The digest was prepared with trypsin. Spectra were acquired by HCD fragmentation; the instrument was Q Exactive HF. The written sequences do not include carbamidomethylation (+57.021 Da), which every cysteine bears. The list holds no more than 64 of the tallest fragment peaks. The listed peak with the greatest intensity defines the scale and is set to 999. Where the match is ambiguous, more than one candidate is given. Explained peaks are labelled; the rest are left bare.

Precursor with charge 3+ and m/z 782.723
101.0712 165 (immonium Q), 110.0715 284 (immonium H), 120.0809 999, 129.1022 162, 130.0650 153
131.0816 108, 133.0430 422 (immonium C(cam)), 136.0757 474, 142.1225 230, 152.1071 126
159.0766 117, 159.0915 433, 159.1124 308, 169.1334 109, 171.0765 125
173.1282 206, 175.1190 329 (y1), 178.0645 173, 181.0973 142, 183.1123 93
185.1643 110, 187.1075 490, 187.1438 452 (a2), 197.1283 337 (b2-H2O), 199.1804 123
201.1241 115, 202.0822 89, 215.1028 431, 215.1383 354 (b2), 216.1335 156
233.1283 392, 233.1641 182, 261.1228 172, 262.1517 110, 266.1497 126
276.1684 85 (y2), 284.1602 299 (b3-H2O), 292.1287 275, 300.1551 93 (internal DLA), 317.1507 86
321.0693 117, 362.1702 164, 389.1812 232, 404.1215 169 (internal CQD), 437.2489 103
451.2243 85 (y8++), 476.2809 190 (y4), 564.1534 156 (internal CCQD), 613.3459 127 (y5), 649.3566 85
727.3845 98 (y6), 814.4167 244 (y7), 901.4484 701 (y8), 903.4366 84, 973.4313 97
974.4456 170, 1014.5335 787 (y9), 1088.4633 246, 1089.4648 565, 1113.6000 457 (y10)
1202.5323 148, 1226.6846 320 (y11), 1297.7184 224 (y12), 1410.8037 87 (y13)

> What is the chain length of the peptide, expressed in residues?
Length: 21 residues.

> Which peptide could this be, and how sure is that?
1. LTSACCQDLALVLSSNHSLTR [secure, 99%]

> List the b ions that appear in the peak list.
b2.

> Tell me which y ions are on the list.
y1, y2, y4, y5, y6, y7, y8, y9, y10, y11, y12 and y13.

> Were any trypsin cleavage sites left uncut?
No.

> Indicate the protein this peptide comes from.
NACHT, LRR and PYD domains-containing protein 3 (Nlrp3, Q8R4B8), residues 836 to 856.